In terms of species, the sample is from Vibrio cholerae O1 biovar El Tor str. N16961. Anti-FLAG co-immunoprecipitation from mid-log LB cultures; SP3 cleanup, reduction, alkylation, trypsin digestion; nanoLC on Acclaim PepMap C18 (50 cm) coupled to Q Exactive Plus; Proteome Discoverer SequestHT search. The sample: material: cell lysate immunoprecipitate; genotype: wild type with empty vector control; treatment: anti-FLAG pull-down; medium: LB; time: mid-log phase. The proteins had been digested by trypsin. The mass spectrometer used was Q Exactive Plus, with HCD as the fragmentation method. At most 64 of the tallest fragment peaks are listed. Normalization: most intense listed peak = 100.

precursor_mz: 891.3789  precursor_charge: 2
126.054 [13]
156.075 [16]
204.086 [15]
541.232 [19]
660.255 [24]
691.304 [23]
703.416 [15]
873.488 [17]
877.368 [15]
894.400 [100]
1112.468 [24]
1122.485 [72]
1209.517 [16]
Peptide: NTDNQSPMPQQEQQH, fairly high
Mass error: -0.1 ppm
Intensity explained: 71%
Bonds covered: 5 of 14
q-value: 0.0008
Source protein: Na+/H+ antiporter, putative (VC_0389, Q9KUX0)
Location: 430-444
Neutral mass: 1780.743 Da
Order not fixed by the main ion series: N1-Q5, P7-M8, P9-Q11, E12-Q14
Matched peaks: 156.075 is y1, 541.232 is y4, 894.400 is y7, 1122.485 is y9, 1209.517 is y10, 660.255 is b6, 877.368 is y7-NH3